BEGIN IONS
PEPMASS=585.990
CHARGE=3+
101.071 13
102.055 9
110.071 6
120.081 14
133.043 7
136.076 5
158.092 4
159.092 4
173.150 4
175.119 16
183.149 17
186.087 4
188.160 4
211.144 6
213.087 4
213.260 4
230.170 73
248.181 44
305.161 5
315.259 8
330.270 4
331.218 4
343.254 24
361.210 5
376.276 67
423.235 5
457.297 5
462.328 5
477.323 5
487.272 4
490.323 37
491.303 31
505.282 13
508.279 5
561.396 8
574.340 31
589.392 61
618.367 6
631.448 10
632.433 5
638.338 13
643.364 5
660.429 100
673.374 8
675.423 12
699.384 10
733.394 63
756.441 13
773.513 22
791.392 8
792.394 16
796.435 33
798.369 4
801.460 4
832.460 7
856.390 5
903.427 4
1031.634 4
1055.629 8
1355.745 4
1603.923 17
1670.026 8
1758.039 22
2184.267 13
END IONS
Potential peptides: {"(+229.16)-LFVALQGC(+57.02)M(+15.99)DK(+229.16)": "99%"}
PTMs: a TMT 6/10/11-plex tag on the N-terminus, carbamidomethylation on C8, oxidation on M9 and a TMT 6/10/11-plex tag on K11
Formula: C72[13C]8H132N16[15N]2O21S2
Monoisotopic mass: 1754.9465 Da
Share of listed intensity explained: 54%
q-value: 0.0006
Protein match: Very long-chain specific acyl-CoA dehydrogenase, mitochondrial (ACADVL, P49748)
Residues: 470-480
Taxon: Homo sapiens
Observed mass: 1754.948 Da
Order not fixed by the main ion series: Q6-G7
Peak assignments:
y1	376.276
y2	491.303
y3	638.338
y4	798.369
b1	343.254
b2	490.323
b3	589.392
b4	660.429
b5	773.513
y3-CH4SO	574.340
y5-CH4SO	791.392
a1	315.259
a2	462.328
a3	561.396
a4	632.433
immonium Q	101.071
immonium F	120.081
immonium C(cam)	133.043
whole tag	230.170

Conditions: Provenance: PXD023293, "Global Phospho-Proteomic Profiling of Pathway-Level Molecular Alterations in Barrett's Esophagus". Taxon: Homo sapiens. Sample details: material: esophageal biopsy; multiplexed: Barrett's esophagus, paired adjacent normal and non-Barrett's control biopsies. Protease used: trypsin. What were the spectra measured on? Q Exactive HF-X. Note that fragments of known charge are reported as if singly charged.